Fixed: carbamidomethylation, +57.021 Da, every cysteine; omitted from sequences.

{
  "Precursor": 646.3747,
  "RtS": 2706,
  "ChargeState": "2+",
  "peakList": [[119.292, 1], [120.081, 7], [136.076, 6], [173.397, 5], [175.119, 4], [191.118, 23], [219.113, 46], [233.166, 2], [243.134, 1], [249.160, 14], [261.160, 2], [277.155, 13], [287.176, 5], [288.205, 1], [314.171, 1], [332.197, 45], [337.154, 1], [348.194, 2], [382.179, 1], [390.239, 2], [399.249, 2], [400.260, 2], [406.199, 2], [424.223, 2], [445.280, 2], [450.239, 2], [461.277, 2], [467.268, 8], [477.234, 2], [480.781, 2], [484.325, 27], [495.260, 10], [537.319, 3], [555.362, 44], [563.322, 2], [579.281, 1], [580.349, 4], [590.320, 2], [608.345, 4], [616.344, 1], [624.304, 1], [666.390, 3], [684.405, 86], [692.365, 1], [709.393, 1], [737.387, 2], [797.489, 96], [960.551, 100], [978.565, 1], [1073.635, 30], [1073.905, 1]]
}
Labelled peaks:
m/z 120.08: imm(F)
m/z 136.08: imm(Y)
m/z 175.12: y1
m/z 191.12: a2
m/z 219.11: b2
m/z 233.17: int(FL-CO)
m/z 243.13: int(LE)
m/z 249.16: int(LY-CO)
m/z 261.16: int(FL)
m/z 277.16: int(LY)
m/z 288.21: y2
m/z 314.17: int(LEA)
m/z 332.20: b3
m/z 390.24: y7-H2O++
m/z 399.25: y7++
m/z 406.20: int(YLE)
m/z 424.22: int(FLY)
m/z 467.27: a4
m/z 477.23: int(YLEA)
m/z 480.78: y8++
m/z 484.33: y4
m/z 495.26: b4
m/z 537.32: y9++
m/z 555.36: y5
m/z 580.35: a5
m/z 608.35: b5
m/z 666.39: y6-H2O
m/z 684.41: y6
m/z 709.39: a6
m/z 737.39: b6
m/z 797.49: y7
m/z 960.55: y8
m/z 1073.64: y9
Call: AFLYLEAPVLR
Confidence: 0.99
Modifications: none | Molecular formula: C63H98N14O15 | Share of listed intensity explained: 95% | Bond coverage: 8 of 10 | Measured neutral mass: 1290.735 Da | Residues whose order the peaks leave open: A1-F2, P8-V9

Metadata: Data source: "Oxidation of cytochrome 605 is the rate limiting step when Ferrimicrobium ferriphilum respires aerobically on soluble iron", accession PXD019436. The sample comes from Ferrimicrobium acidiphilum DSM 19497. Digest: trypsin. Spectra were recorded on Orbitrap Fusion using HCD fragmentation.